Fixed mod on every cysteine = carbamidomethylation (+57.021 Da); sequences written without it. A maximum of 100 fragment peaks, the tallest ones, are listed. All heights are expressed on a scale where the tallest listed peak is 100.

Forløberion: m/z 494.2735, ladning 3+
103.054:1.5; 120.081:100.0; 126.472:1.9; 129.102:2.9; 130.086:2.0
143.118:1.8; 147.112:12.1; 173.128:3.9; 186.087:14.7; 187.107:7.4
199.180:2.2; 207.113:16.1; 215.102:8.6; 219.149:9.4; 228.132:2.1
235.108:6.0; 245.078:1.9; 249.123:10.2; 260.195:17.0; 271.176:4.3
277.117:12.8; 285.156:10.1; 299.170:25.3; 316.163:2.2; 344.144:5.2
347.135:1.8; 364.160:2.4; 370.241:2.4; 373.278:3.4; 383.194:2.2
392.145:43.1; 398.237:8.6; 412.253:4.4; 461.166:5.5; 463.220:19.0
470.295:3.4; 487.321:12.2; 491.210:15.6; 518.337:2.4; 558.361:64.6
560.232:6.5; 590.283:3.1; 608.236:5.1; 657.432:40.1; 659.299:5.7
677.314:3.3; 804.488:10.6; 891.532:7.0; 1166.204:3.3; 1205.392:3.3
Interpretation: FEDVVSFVANIIK (0.99)
Calculated mass: 1479.7973 Da | Precursor mass error: +0.9 ppm | Source protein: Uncharacterized protein (SMACR_03939, A0A8S9A350) | Species: Sordaria macrospora
Marked peaks:
147.112 → y1
260.195 → y2
373.278 → y3
487.321 → y4
558.361 → y5
657.432 → y6
804.488 → y7
891.532 → y8
277.117 → b2
392.145 → b3
491.210 → b4
590.283 → b5
677.314 → b6
129.102 → y1-H2O
130.086 → y1-NH3
470.295 → y4-NH3
271.176 → y5-NH3++
659.299 → b6-H2O
249.123 → a2
463.220 → a4
186.087 → int. AN
187.107 → int. VS
207.113 → int. SF-CO
215.102 → int. DV
228.132 → int. NI
235.108 → int. SF
245.078 → int. ED
285.156 → int. VAN
299.170 → int. ANI
344.144 → int. EDV
398.237 → int. VANI
412.253 → int. ANII
120.081 → imm F

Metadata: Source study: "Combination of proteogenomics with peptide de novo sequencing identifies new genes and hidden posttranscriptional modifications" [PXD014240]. The sample was obtained from Sordaria macrospora. Sample details: strain: R19027 (wild type); genotype: wild type; genome: PRJNA391581; material: mycelium; time: 7 days; medium: BMM liquid medium; method: trypsin digestion, pH 8. The digestion used trypsin.